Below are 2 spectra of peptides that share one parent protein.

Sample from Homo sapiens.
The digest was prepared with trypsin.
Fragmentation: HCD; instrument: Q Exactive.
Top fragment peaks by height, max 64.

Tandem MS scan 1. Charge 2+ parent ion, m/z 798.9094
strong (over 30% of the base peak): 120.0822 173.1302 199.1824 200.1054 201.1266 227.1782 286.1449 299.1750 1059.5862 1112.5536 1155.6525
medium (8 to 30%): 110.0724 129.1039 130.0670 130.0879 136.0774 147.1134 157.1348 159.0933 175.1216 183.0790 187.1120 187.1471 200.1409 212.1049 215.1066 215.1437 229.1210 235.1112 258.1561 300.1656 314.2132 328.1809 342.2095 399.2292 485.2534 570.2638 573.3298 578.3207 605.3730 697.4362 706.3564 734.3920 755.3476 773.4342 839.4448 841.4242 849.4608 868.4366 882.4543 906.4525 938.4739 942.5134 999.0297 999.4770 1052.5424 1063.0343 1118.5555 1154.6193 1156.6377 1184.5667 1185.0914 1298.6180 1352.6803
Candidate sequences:
  AQVWPFLGQYMEK [near certain, 99%]
Peak annotations:
120.0822: F immonium
129.1039: y1-H2O
130.0879: y1-NH3
136.0774: Y immonium
147.1134: y1
159.0933: W immonium
183.0790: b2-NH3
200.1054: b2
299.1750: b3
485.2534: b4
570.2638: y4
755.3476: y6
868.4366: y7
882.4543: b8-NH3
1112.5536: y9
1298.6180: y10

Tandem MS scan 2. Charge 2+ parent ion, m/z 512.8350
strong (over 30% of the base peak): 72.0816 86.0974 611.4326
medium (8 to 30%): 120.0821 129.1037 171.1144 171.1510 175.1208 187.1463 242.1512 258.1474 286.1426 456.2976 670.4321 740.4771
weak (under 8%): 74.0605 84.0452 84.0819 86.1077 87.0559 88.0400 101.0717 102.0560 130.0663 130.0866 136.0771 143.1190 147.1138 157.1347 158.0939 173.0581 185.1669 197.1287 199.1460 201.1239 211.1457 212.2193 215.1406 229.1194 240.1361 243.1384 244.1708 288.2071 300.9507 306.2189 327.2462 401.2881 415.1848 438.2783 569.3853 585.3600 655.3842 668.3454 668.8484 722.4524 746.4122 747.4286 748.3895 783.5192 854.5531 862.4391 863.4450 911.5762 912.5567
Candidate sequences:
  LGALTLPLAR [near certain, 99%]
Peak annotations:
74.0605: T immonium
86.0974: L/I immonium
143.1190: a2
158.0939: y1-NH3
171.1144: b2
175.1208: y1
242.1512: b3
438.2783: b5-H2O
456.2976: y4
569.3853: y5
670.4321: y6
783.5192: y7
854.5531: y8
911.5762: y9

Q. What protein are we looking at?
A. Extended synaptotagmin-1 (ESYT1, Q9BSJ8).

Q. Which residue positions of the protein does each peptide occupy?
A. AQVWPFLGQYMEK (147-159), LGALTLPLAR (554-563).

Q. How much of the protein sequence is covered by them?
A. 23 of 1104 residues covered (2%).